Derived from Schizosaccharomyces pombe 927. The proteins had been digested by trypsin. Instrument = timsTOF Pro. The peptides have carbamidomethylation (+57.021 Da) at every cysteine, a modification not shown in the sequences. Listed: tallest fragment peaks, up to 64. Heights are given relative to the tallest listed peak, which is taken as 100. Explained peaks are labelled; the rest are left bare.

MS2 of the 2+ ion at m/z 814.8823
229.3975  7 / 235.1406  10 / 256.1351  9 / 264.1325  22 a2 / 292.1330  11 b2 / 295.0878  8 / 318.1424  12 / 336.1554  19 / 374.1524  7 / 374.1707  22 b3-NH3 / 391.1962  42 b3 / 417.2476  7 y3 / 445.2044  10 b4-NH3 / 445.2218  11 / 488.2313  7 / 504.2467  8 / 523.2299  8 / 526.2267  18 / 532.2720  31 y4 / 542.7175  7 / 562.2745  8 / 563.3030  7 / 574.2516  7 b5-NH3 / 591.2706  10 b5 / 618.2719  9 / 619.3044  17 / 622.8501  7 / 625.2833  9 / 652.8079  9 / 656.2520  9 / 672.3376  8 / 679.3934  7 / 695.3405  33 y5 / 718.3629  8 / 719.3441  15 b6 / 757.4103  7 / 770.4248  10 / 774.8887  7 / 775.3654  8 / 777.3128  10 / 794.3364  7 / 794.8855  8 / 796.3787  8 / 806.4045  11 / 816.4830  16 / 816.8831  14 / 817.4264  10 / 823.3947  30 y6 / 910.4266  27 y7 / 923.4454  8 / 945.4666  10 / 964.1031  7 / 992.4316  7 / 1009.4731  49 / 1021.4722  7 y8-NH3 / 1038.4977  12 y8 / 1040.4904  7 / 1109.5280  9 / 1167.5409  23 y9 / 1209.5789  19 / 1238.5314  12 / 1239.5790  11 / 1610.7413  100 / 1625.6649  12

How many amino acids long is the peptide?
Number of residues: 13.

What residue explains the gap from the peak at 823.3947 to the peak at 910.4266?
The gap comes to 87.0319. The residue that fits is serine (S), residue mass 87.0320.

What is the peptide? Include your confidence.
QYVAEQSQYDLER [99%]

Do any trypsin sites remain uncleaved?
Missed sites: 0.